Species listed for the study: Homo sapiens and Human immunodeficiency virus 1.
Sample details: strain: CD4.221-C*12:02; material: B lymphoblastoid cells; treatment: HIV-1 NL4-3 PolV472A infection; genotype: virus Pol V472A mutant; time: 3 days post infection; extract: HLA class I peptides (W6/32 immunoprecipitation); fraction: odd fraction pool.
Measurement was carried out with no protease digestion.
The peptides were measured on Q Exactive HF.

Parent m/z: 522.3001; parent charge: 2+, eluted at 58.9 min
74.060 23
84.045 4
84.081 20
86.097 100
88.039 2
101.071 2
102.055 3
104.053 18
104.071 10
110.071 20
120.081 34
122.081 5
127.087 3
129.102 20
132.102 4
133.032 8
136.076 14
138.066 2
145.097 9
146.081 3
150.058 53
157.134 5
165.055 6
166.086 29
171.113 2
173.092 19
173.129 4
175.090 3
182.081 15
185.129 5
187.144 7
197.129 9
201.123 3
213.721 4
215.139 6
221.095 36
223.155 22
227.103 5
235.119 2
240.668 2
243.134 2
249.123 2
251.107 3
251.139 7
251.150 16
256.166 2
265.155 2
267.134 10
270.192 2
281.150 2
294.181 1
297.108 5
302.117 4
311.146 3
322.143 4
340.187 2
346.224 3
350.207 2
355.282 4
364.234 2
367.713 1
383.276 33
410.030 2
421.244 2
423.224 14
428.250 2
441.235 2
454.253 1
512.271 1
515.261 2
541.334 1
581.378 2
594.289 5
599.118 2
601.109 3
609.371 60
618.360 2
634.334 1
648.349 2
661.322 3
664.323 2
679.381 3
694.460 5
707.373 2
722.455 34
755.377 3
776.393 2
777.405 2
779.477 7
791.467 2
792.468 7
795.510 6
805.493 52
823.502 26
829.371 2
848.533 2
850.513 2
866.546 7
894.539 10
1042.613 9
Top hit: RIIPEITAM
Estimated confidence: 99%
Monoisotopic mass: 1042.5845 Da
Bonds covered: 7 of 8
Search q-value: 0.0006
Precursor neutral mass: 1042.586 Da
Order taken from the database: R1-I2
Peak annotations: imm T at 74.060 | imm E-18 at 84.045 | imm L/I at 86.097 | imm E at 102.055 | imm M at 104.053 | TA-28 internal at 145.097 | y1 at 150.058 | TA internal at 173.092 | IT-28 internal at 187.144 | IT-18 internal at 197.129 | IT internal at 215.139 | y2 at 221.095 | PE internal at 227.103 | b4(2+) at 240.668 | EI internal at 243.134 | b2 at 270.192 | y3 at 322.143 | IPE internal at 340.187 | a3 at 355.282 | b3 at 383.276 | PEIT internal at 441.235 | PEITA internal at 512.271 | a5 at 581.378 | b5 at 609.371 | y6 at 661.322 | a6 at 694.460 | b6 at 722.455 | a7 at 795.510 | b7-18 at 805.493 | b7 at 823.502 | a8 at 866.546 | b8 at 894.539